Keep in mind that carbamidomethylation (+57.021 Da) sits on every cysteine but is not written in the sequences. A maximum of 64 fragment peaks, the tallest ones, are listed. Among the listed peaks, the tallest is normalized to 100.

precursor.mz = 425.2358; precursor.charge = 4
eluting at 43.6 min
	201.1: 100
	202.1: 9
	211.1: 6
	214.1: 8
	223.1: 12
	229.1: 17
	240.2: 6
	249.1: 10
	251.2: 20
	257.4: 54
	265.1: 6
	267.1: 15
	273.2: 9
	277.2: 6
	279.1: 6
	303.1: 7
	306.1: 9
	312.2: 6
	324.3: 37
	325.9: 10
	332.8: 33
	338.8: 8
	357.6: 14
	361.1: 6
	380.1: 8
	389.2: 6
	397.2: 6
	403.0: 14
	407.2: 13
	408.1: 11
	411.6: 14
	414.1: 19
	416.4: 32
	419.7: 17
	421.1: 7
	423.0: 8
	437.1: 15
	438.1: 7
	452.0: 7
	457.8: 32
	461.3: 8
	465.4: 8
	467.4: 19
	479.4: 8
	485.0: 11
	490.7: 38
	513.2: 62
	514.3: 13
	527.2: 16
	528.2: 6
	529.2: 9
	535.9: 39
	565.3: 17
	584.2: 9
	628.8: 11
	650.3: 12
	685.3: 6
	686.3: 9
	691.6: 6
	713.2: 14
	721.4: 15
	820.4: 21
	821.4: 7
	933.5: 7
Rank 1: DLVNWHLVAHPLQR (99%)
Theoretical neutral mass: 1696.9162 Da
Share of listed intensity explained: 56%
Bond coverage: 11 of 13
Source protein: Beta-xylosidase (xynB, P94489)
Protein positions: 44-57
Organism: Bacillus subtilis
Interpreted peaks:
a2	201.1
y4	513.2
y4++	257.4
y9++	535.9
y12+++	490.7
y3	416.4
y11+++	457.8
y7	820.4
y8++	467.4
y10+++	419.7
b2	229.1
y6	721.4
y9+++	357.6
y4 M+1	514.3
y5	650.3
y10++	628.8
y5++	325.9
y11++	686.3
b10-H2O++	584.2
y2	303.1
y7 M+1	821.4
y8	933.5
y6++	361.1
b2-H2O	211.1

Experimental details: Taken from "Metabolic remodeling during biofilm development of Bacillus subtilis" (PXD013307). The sample analysed here came from Bacillus subtilis subsp. subtilis NCIB 3610 = ATCC 6051 = DSM 10. Recorded for this sample: strain: NCIB 3610; material: pellicle biofilm cells; time: 32 h. Digested with trypsin. Precursors were fragmented using HCD. The fragment scans are low resolution (about ±0.5 m/z).